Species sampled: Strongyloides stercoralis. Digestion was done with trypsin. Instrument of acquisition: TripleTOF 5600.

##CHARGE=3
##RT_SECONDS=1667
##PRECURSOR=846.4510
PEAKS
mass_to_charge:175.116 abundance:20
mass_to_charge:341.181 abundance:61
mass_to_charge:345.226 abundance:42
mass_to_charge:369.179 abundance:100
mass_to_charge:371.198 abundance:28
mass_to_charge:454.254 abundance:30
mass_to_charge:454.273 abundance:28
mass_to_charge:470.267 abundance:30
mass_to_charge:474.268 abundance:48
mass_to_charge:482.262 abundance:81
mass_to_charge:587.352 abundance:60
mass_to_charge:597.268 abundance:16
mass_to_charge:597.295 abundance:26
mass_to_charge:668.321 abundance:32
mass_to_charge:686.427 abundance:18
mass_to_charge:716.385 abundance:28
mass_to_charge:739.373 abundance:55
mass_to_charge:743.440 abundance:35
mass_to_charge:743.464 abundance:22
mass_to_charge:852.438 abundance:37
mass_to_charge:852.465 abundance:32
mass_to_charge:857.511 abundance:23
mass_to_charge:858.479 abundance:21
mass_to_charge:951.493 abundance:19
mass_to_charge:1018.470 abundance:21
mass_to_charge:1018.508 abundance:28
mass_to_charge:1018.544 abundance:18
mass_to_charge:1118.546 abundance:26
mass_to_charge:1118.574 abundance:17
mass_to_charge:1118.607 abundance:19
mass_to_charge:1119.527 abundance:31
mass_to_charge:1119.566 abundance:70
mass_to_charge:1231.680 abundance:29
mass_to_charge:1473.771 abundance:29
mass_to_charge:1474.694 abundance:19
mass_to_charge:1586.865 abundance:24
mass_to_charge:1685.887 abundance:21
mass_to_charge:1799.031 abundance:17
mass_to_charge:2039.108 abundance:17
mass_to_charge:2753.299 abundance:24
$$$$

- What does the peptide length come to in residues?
  24 residues.

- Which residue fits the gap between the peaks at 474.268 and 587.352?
  The distance between the peaks is 113.084, which fits the residue mass of leucine or isoleucine (L/I), 113.084.

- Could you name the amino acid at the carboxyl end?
  Arginine (R)

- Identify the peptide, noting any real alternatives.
  [Gln->pyro-Glu]-QSGLIDAALVLNQLTC[Carbamidomethyl]NGVLEGIR
Confidence: almost certain

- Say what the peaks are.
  {"y1": 175.116, "y3": 345.226, "y4": 474.268, "y5": 587.352, "y6": 686.427, "y7": 743.440, "y10": 1118.574, "y13": 1473.771, "y15": 1685.887, "b4": 369.179, "b5": 482.262, "b6": 597.295, "b7": 668.321, "b8": 739.373, "b9": 852.438, "a4": 341.181}

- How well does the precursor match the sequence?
  Theory gives m/z 846.4513; the error is then -0.3 ppm.

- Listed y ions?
  y1, y3, y4, y5, y6, y7, y10, y13 and y15.

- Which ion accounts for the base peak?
  Ion: b4. m/z: 369.179. Corresponds to the first 4 residues (QSGL), charge 1+.

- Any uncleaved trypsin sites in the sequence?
  Zero.